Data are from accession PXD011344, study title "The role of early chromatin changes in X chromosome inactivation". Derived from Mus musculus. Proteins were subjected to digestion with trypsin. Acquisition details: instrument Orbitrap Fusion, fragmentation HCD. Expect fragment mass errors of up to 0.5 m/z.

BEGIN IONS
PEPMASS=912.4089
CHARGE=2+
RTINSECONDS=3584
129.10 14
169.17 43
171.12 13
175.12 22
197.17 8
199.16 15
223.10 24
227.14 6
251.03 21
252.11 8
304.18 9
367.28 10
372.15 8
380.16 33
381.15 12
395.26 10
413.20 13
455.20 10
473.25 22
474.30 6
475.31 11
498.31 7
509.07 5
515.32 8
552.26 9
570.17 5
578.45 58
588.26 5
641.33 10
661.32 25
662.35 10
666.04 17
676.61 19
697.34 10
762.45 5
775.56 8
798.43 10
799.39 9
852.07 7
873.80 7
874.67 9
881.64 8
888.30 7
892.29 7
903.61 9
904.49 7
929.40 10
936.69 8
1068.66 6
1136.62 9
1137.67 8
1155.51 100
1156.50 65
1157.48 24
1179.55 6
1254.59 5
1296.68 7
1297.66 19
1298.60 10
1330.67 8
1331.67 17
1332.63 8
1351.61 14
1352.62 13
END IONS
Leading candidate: [Gln->pyro-Glu]-QYPTPVPEMHPMEER
Certainty: 0.99
Alternatives: none
PTMs: cyclisation to pyroglutamate on the N-terminus
Elemental formula: C80H118N20O25S2
Calculated mass: 1822.8018 Da
Precursor error: +0.8 ppm
Explained intensity: 48%
Cleavages seen: 10 of 14
Protein match: RIKEN cDNA 2900026A02 gene (2900026A02Rik, A0A1B0GR85)
Observed mass: 1822.803 Da
Order not fixed by the main ion series: Q1-Y2, P7-E8, P11-E13
Fragment annotation: 175.12 (y1), 304.18 (y2), 372.15 (b3), 455.20 (b4-H2O), 473.25 (b4), 474.30 (b4 M+1), 552.26 (b5-H2O), 570.17 (b5), 578.45 (y9^2+), 641.33 (a6), 661.32 (y5), 662.35 (y5 M+1), 676.61 (y11^2+), 775.56 (y13^2+), 798.43 (y6), 903.61 (prec-H2O^2+), 929.40 (y7), 1155.51 (y9), 1156.50 (y9 M+1), 1254.59 (y10), 1351.61 (y11), 1352.62 (y11 M+1)